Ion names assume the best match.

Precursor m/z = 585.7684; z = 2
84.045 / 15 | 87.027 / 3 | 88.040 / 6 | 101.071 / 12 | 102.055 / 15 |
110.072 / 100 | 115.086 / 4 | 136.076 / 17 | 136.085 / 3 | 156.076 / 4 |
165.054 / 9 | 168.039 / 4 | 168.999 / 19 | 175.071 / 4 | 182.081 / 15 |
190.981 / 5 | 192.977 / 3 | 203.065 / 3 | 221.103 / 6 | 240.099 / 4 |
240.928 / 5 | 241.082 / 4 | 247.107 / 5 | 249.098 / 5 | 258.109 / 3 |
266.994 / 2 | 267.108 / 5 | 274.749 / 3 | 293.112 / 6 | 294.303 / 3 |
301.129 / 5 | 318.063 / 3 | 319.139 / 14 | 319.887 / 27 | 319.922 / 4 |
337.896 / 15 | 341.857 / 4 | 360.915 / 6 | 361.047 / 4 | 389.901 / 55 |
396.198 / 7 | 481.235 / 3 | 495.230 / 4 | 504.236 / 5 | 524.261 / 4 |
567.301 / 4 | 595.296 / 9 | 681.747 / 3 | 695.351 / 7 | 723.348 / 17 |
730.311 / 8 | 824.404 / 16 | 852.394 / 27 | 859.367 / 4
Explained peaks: y1 +Y 182.081, y2 +H 319.139, b2 +(pyro)-QQ 240.099, b3 +R 396.198, b4 +Q 524.261, b5 +A 595.296, b6 +Q 723.348, b7 +E 852.394, b8++ +H 495.230, y2-H2O 301.129, a1 84.045, a5 567.301, a7 824.404, int EH-H2O 249.098, int QE 258.109, int EH 267.108, imm. Q 101.071, imm. E 102.055, imm. H 110.072, imm. Y 136.076
Best hit: (pyro)-QQRQAQEHY (prob. 0.99)
Calculated monoisotopic mass: 1169.5214 Da | Precursor mass error: +0.7 ppm | Intensity explained: 54% | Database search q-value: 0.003 | Source protein: Enkurin domain-containing protein 1 (ENKD1, Q9H0I2) | Species: Homo sapiens | Measured neutral mass: 1169.522 Da | Order taken from the database: Q1-Q2

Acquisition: Biological source: Homo sapiens. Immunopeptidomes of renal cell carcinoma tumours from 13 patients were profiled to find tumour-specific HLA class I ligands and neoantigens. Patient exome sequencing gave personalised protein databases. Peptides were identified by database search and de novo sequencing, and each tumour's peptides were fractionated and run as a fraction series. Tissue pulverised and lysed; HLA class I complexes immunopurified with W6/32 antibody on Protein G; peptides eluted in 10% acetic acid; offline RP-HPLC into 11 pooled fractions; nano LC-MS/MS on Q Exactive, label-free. The sample: material: kidney tumour tissue; clinical group: renal cell carcinoma; extract: HLA class I immunopeptides (W6/32 immunoprecipitation); fraction: 9. Which protease was used? None; the peptides were measured undigested. Spectra from Q Exactive HF.